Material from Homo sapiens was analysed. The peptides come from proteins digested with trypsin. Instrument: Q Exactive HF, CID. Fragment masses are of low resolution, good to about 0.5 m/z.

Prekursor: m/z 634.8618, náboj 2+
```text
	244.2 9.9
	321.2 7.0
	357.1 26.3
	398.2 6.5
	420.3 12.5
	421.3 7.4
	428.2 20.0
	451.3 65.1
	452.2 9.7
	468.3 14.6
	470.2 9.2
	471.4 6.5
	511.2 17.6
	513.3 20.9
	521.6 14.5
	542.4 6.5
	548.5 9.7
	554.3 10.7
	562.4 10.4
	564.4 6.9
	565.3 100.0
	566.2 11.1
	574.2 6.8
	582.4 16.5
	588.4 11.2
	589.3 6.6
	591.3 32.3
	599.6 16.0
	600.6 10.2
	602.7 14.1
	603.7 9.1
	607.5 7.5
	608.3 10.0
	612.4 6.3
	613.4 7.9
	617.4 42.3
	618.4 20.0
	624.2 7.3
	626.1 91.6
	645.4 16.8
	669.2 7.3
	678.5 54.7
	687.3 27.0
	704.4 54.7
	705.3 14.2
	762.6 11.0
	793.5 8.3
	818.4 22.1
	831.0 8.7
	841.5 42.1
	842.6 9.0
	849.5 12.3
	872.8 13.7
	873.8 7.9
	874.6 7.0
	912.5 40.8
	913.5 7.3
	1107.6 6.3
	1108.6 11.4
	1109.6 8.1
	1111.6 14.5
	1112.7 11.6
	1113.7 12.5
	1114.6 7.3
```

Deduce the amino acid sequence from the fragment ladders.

Neutral mass 1267.709 Da (precursor m/z 634.8618, 2+).

y ladder (C-terminus first), start = water + proton (19.018):
y1 451.3: +432.3 = K(+304.21)
y2 565.3: +114.0 = N
y3 678.5: +113.2 = L/I
y4 841.5: +163.0 = Y
y5 912.5: +71.0 = A
Step from the final y ion to the whole peptide (MH+): 356.2 = a stretch that the mass alone does not identify

b ions in order from the N-terminus, measured from a proton (1.007):
b2 244.2: +243.2 = a gap that could be D + Q, or E + N, or G + W, or R + S
b3 357.1: +112.9 = L/I
b4 428.2: +71.1 = A
b5 591.3: +163.1 = Y
b6 704.4: +113.1 = L/I
b7 818.4: +114.0 = N
Last b ion to MH+ minus water: 432.3 = K(+304.21)

Combined: <gap 243.2>LAYLNK[TMTpro]. These steps give only the mass of each gap. L = Leu or Ile.

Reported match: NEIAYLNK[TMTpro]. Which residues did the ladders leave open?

Gap 243.2 -> NE (243.086)
Its calculated mass is 1267.710 Da, and the precursor gives 1267.709.

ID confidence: 99%
Fragment ions: 565.3 [y(2)]; 626.1 [prec-H2O++]; 451.3 [y(1)]; 678.5 [y(3)]; 704.4 [b(6)]; 841.5 [y(4)]; 912.5 [y(5)]; 591.3 [b(5)]; 687.3 [b(6)-NH3]; 357.1 [b(3)]; 818.4 [b(7)]; 513.3 [y(6)++]; 428.2 [b(4)]; 705.3 [b(6) 13C]; 566.2 [y(2) 13C]; 244.2 [b(2)]; 452.2 [y(1) 13C]; 842.6 [y(4) 13C]; 913.5 [y(5) 13C]; 574.2 [b(5)-NH3]